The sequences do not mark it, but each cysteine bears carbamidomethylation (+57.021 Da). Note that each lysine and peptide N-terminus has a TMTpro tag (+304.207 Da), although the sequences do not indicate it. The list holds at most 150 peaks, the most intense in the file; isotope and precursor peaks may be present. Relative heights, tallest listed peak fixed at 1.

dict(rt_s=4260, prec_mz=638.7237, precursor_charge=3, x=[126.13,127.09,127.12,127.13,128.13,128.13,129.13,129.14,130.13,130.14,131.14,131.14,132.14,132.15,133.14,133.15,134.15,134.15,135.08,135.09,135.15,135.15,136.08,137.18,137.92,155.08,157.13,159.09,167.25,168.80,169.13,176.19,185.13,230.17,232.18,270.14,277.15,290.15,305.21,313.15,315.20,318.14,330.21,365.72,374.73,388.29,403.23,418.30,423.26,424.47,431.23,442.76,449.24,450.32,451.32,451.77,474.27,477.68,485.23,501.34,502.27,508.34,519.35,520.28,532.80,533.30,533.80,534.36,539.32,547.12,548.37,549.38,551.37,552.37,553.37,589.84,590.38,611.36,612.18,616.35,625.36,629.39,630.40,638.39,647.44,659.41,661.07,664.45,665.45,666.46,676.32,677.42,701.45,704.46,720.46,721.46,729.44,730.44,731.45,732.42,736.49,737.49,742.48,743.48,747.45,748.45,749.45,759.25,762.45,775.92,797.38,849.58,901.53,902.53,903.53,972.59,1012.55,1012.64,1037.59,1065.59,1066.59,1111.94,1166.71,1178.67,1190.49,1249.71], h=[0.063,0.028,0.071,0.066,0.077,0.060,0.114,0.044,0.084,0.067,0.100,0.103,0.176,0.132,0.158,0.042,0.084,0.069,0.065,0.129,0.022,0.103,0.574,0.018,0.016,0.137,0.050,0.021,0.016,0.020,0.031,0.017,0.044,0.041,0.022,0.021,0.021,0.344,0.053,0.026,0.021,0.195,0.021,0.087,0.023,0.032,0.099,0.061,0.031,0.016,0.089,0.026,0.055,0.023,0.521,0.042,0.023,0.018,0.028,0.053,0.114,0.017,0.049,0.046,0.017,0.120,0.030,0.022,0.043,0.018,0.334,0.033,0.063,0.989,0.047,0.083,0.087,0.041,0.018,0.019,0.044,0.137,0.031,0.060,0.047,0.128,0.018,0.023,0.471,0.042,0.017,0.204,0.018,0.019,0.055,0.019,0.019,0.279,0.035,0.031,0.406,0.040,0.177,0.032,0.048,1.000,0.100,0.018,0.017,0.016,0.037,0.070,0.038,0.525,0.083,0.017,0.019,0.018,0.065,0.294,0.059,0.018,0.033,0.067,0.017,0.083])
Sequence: LTASAPGYLAITK (99%)
PTMs: only the fixed ones | Molecular formula: C76[13C]14H150N16[15N]4O24 | Calculated monoisotopic mass: 1913.1483 Da | Backbone bonds with an ion: 11 of 12 | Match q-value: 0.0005 | Source protein: Carboxypeptidase E (Cpe, Q00493) | Residues: 421-433 | Taxon: Mus musculus
Marked peaks: tag reporter at 126.13, int(PG-CO) at 127.09, tag reporter at 127.12, tag reporter at 127.13, tag reporter at 128.13, tag reporter at 128.13, tag reporter at 129.13, tag reporter at 129.14, tag reporter at 130.13, tag reporter at 130.14, tag reporter at 131.14, tag reporter at 131.14, tag reporter at 132.14, tag reporter at 132.15, tag reporter at 133.14, tag reporter at 133.15, tag reporter at 134.15, tag reporter at 134.15, tag reporter at 135.15, tag reporter at 135.15, Imm-Y at 136.08, int(PG) at 155.08, int(LA-CO) at 157.13, int(LA) at 185.13, int(YL) at 277.15, cleaved tag at 305.21, int(SAPG) at 313.15, int(PGY) at 318.14, b1 at 418.30, int(PGYL) at 431.23, y1 at 451.32, b2-H2O at 501.34, int(PGYLA) at 502.27, b2 at 519.35, y2-H2O at 534.36, y2 at 552.37, y2 isotope at 553.37, b3 at 590.38, y3-H2O at 647.44, b4-H2O at 659.41, y3 at 665.45, y3 isotope at 666.46, b4 at 677.42, a5 at 720.46, a5 isotope at 721.46, b5-H2O at 730.44, b5-H2O isotope at 731.45, y4 at 736.49, y4 isotope at 737.49, b5 at 748.45, b5 isotope at 749.45, y5 at 849.58, b7 at 902.53, b7 isotope at 903.53, y6 at 1012.64, a8 at 1037.59, b8 at 1065.59, b8 isotope at 1066.59, y8 at 1166.71, b9 at 1178.67, b10 at 1249.71

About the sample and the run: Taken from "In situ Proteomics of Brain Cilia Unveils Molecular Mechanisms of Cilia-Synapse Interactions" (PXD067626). Sampled organism(s): Mus musculus. Recorded for this sample: extract: streptavidin-enriched biotinylated proteins; fraction: fraction 10. Proteins were subjected to digestion with trypsin. How were the ions fragmented? By HCD.